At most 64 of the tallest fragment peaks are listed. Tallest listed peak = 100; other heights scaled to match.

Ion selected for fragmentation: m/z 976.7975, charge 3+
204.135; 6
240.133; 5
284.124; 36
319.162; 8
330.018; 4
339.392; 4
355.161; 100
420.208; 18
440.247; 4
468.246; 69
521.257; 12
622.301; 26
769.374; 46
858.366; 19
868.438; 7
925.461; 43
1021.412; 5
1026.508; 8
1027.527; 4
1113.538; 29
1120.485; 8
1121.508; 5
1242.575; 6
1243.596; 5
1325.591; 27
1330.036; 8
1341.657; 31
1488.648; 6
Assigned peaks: 355.16 -> b4; 468.25 -> b5; 769.37 -> y6; 925.46 -> y8; 284.12 -> b3; 1341.66 -> y12; 1113.54 -> y10; 1325.59 -> b13; 622.30 -> y5; 420.21 -> y3; 521.26 -> y4; 1026.51 -> y9; 319.16 -> y2; 868.44 -> y7; 1488.65 -> b14; 1242.58 -> y11; 240.13 -> int(PAA); 440.25 -> a5
Best hit: DPAAIPWSETGAEYVVESTGVFTTTD[Carbamidomethyl]K (about even, 40%); DPAAIPWSETGAEYVVESTGVFTTTDK[Carbamidomethyl] (less likely, 30%)
Positional isomers that this scan does not fully resolve.
Neutral mass: 2927.371 Da

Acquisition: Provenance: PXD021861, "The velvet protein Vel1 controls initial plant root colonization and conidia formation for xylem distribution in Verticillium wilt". Sample organism: Verticillium dahliae JR2. Recorded for this sample: strain: JR2; material: mycelium; medium: potato dextrose medium; time: 72 h growth; extract: GFP-Trap affinity pull-down. The protein sample was treated with trypsin for digestion. The peptides were measured on Q Exactive HF. Where isotope peaks gave a fragment's charge, it was converted to its singly charged m/z.